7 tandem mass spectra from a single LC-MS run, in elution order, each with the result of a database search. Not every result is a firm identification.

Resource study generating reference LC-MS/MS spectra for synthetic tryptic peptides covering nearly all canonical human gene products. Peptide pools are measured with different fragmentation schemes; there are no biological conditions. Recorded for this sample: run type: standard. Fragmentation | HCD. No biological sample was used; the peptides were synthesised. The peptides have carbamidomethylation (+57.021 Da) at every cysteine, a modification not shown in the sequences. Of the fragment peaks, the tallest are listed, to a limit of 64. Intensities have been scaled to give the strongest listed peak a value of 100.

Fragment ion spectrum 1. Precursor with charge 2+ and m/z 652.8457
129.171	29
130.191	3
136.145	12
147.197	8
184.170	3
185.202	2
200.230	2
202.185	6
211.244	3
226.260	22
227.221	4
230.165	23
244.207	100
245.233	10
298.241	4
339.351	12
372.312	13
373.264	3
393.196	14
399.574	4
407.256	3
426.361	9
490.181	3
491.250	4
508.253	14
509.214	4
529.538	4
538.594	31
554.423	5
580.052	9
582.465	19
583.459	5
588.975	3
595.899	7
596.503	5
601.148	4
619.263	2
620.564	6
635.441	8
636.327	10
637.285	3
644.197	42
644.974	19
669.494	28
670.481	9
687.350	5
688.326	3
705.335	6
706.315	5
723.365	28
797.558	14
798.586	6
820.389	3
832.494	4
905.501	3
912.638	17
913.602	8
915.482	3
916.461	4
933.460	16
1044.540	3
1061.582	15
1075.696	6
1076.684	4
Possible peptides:
- NDYDKSPIKPK, uncertain, 60%
Observed mass: 1303.677 Da
Peak assignments: nothing assigned

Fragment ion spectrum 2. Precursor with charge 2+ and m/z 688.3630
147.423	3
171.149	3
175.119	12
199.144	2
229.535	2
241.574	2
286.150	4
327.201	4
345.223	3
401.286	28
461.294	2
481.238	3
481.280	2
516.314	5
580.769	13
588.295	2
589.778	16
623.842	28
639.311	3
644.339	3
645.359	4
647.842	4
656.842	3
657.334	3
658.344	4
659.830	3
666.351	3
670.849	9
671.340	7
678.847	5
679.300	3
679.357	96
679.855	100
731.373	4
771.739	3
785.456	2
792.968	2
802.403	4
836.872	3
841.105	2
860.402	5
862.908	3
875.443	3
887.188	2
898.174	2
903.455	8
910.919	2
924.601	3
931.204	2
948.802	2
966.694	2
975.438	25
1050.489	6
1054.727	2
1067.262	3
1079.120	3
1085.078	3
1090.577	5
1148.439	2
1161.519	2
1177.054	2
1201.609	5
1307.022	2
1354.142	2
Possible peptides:
- ERSKTEEDILR, secure, 99%
Modified residues: none
Observed mass: 1374.711 Da
Peak assignments: 175.12 [y1] | 286.15 [b2] | 401.29 [y3] | 516.31 [y4] | 623.84 [y10^2] | 645.36 [y5] | 679.36 [precursor-18^2] | 679.86 [precursor-17^2] | 731.37 [b6] | 860.40 [b7] | 875.44 [y7] | 975.44 [b8] | 1090.58 [y9] | 1201.61 [b10]

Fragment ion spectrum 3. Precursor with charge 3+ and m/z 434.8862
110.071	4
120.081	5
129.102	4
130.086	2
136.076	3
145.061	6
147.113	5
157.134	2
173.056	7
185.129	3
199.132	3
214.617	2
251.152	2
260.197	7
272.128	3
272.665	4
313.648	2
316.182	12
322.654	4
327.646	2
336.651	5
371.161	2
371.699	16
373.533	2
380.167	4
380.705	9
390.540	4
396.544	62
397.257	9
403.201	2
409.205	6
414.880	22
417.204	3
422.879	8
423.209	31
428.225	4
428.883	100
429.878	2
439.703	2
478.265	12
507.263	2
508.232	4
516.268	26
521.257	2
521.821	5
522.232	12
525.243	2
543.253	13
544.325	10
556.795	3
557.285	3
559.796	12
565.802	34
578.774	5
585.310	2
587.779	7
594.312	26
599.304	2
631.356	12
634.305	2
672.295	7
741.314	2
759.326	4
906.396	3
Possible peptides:
- DGVRDESFHLK, secure, 99%
Modified residues: none
Observed mass: 1301.637 Da
Peak assignments: 110.07 [Imm-H] | 120.08 [Imm-F] | 129.10 [y1-18] | 130.09 [y1-17] | 145.06 [a2] | 147.11 [y1] | 173.06 [b2] | 199.13 [y3^2] | 214.62 [b4^2] | 251.15 [internal HL] | 260.20 [y2] | 272.13 [b3] | 272.67 [y4^2] | 316.18 [y5^2] | 327.65 [b6-18^2] | 336.65 [b6^2] | 371.16 [b7-18^2] | 371.70 [y6-18^2] | 380.17 [b7^2] | 380.71 [y6^2] | 396.54 [y10^3] | 397.26 [y3] | 428.23 [b4] | 428.88 [precursor-18^3] | 507.26 [y8-18^2] | 516.27 [y8^2] | 522.23 [b9^2] | 525.24 [b5-18] | 543.25 [b5] | 544.33 [y4] | 556.80 [y9-18^2] | 557.29 [y9-17^2] | 565.80 [y9^2] | 578.77 [b10^2] | 585.31 [y10-18^2] | 594.31 [y10^2] | 631.36 [y5] | 672.30 [b6] | 741.31 [b7-18] | 759.33 [b7] | 906.40 [b8]

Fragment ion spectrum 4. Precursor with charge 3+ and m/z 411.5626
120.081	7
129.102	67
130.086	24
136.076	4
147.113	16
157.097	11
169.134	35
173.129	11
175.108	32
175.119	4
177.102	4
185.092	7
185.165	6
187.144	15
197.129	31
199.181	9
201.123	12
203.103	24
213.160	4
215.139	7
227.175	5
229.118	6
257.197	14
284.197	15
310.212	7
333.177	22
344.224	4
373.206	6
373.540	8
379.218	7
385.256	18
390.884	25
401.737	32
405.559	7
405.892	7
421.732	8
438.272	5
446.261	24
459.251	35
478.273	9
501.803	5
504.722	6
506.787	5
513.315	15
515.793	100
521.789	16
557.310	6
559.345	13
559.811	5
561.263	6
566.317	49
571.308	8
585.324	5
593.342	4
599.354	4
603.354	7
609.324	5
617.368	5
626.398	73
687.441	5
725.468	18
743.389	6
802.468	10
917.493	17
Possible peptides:
- TTLDDKLLGEK, secure, 99%
Modified residues: none
Observed mass: 1231.666 Da
Peak assignments: 129.10 [y1-18] | 130.09 [y1-17] | 147.11 [y1] | 175.11 [a2] | 185.09 [b2-18] | 187.14 [internal TL-28] | 197.13 [internal TL-18] | 199.18 [internal LL-28] | 201.12 [internal LD-28] | 203.10 [b2] | 215.14 [internal TL] | 227.18 [internal LL] | 229.12 [internal LD] | 284.20 [internal LLG] | 333.18 [y3] | 344.22 [y6^2] | 401.74 [y7^2] | 405.56 [precursor-18^3] | 405.89 [precursor-18^3 M+1] | 446.26 [y4] | 459.25 [y8^2] | 506.79 [y9-18^2] | 515.79 [y9^2] | 557.31 [y10-18^2] | 559.35 [y5] | 566.32 [y10^2] | 687.44 [y6] | 802.47 [y7] | 917.49 [y8]

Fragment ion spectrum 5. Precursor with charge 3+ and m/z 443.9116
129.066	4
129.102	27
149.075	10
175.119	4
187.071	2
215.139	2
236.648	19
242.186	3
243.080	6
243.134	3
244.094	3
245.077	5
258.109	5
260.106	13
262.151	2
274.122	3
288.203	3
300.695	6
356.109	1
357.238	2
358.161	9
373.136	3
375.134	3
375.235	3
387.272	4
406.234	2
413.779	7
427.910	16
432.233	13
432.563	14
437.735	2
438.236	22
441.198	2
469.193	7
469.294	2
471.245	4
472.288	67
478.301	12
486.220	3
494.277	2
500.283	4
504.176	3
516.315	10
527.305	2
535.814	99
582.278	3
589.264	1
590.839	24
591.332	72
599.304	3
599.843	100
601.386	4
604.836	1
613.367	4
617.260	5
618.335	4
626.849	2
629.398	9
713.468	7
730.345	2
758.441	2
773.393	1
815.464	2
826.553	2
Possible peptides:
- MQDELLKPISR, secure, 99%
Modified residues: none
Observed mass: 1328.713 Da
Peak assignments: 175.12 [y1] | 215.14 [internal EL-28] | 236.65 [y4^2] | 242.19 [internal LK] | 243.08 [b2-17] | 243.13 [internal EL] | 244.09 [internal QD] | 245.08 [internal DE] | 260.11 [b2] | 262.15 [y2] | 300.70 [y5^2] | 357.24 [y6^2] | 358.16 [internal DEL] | 373.14 [internal QDE] | 375.13 [b3] | 375.24 [y3] | 413.78 [y7^2] | 438.24 [precursor-17^3] | 469.29 [y8-18^2] | 471.25 [internal DELL] | 472.29 [y4] | 478.30 [y8^2] | 486.22 [internal QDEL] | 504.18 [b4] | 527.31 [y9-17^2] | 535.81 [y9^2] | 589.26 [a5] | 590.84 [y10-18^2] | 591.33 [y10-17^2] | 599.84 [y10^2] | 617.26 [b5] | 713.47 [y6] | 730.35 [b6] | 826.55 [y7]

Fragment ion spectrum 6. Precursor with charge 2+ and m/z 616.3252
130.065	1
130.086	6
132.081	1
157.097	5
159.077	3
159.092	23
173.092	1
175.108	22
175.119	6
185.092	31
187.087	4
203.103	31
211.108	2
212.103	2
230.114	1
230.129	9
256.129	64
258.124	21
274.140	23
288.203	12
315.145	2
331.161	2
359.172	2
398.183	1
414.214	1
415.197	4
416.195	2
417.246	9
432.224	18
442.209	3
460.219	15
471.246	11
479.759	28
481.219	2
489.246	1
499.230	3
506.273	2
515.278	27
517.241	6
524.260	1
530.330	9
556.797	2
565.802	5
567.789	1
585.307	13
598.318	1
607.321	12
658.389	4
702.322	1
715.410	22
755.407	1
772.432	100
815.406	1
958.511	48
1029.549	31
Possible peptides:
- TTAWGGQLELR, secure, 99%
Modified residues: none
Observed mass: 1230.636 Da
Peak assignments: 159.09 [Imm-W] | 173.09 [internal TA] | 175.11 [a2] | 175.12 [y1] | 185.09 [b2-18] | 203.10 [b2] | 230.13 [internal AW-28] | 256.13 [b3-18] | 258.12 [internal AW] | 274.14 [b3] | 288.20 [y2] | 315.15 [internal AWG] | 359.17 [internal TAW] | 416.20 [internal TAWG] | 417.25 [y3] | 432.22 [a4] | 442.21 [b4-18] | 460.22 [b4] | 471.25 [y8-17^2] | 479.76 [y8^2] | 489.25 [a5] | 499.23 [b5-18] | 506.27 [y9-18^2] | 515.28 [y9^2] | 517.24 [b5] | 530.33 [y4] | 556.80 [y10-18^2] | 565.80 [y10^2] | 607.32 [precursor-18^2] | 658.39 [y5] | 702.32 [b7] | 715.41 [y6] | 755.41 [y7-17] | 772.43 [y7] | 815.41 [b8] | 958.51 [y8] | 1029.55 [y9]

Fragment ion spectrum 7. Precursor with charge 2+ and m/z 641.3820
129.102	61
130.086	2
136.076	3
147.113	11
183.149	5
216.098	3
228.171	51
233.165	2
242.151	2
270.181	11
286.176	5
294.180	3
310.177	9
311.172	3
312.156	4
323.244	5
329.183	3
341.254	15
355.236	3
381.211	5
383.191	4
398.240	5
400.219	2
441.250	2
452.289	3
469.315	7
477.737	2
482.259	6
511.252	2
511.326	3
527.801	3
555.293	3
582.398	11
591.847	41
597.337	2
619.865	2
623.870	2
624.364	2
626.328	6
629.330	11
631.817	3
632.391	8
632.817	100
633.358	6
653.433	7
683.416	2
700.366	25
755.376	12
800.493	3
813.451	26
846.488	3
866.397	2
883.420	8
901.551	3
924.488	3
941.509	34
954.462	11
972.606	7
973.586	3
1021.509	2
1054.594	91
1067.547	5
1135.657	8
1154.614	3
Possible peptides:
- VKLQLAFTAYK, secure, 99%
Modified residues: none
Observed mass: 1280.749 Da
Peak assignments: 129.10 [y1-18] | 130.09 [y1-17] | 136.08 [Imm-Y] | 147.11 [y1] | 228.17 [b2] | 242.15 [internal LQ] | 310.18 [y2] | 323.24 [b3-18] | 341.25 [b3] | 355.24 [internal LQL] | 381.21 [y3] | 452.29 [b4-17] | 469.32 [b4] | 482.26 [y4] | 527.80 [y9^2] | 582.40 [b5] | 591.85 [y10^2] | 629.33 [y5] | 653.43 [b6] | 700.37 [y6] | 813.45 [y7] | 901.55 [b8] | 924.49 [y8-17] | 941.51 [y8] | 1054.59 [y9] | 1135.66 [b10]
Likely co-fragmented peptide: QSIAQEANFFK, charge 2, m/z 641.82; its peaks: 216.10 [b2] | 294.18 [y2] | 329.18 [b3] | 400.22 [b4] | 441.25 [y3] | 555.29 [y4] | 626.33 [y5] | 755.38 [y6] | 954.46 [y8] | 1067.55 [y9]